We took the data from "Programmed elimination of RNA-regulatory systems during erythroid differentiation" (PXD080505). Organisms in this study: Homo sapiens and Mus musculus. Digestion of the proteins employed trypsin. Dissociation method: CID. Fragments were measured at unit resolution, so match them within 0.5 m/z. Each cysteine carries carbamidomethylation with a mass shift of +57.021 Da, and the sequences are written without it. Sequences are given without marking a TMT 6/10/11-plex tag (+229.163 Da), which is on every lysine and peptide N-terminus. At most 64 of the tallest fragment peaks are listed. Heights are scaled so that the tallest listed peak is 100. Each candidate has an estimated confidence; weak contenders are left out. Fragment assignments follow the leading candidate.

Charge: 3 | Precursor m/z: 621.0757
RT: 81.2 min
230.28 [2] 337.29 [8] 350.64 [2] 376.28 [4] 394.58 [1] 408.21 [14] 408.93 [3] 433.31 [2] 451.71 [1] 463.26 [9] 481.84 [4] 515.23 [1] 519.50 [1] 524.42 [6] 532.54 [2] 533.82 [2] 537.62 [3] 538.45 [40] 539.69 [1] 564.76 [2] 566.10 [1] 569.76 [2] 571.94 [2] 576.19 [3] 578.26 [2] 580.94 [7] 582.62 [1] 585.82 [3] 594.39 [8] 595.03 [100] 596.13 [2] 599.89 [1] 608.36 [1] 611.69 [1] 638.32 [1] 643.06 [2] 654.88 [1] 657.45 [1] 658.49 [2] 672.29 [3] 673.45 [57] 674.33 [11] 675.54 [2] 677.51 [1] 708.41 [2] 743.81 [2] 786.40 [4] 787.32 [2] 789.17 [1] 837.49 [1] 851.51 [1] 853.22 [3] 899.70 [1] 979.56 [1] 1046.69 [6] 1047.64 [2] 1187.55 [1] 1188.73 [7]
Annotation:
m/z 376.28: y_1
m/z 463.26: y_2
m/z 673.45: y_4
m/z 337.29: y_4^2+
m/z 786.40: y_5
m/z 1046.69: y_7
m/z 408.21: b_3^2+
m/z 481.84: b_4^2+
m/z 538.45: b_5^2+
m/z 1188.73: b_6
m/z 595.03: b_6^2+
m/z 585.82: b_6-H2O^2+
m/z 674.33: y_4 isotope
m/z 787.32: y_5 isotope
m/z 1047.64: y_7 isotope
Best match: KLDFLIPLSK
Estimated confidence: 0.99
Close rivals: nothing close
Modified residues: only the fixed ones
Formula: C81[13C]12H156N15[15N]3O20
Neutral mass: 1860.205 Da
Residues the ladder does not order: K1-D3, P7-L8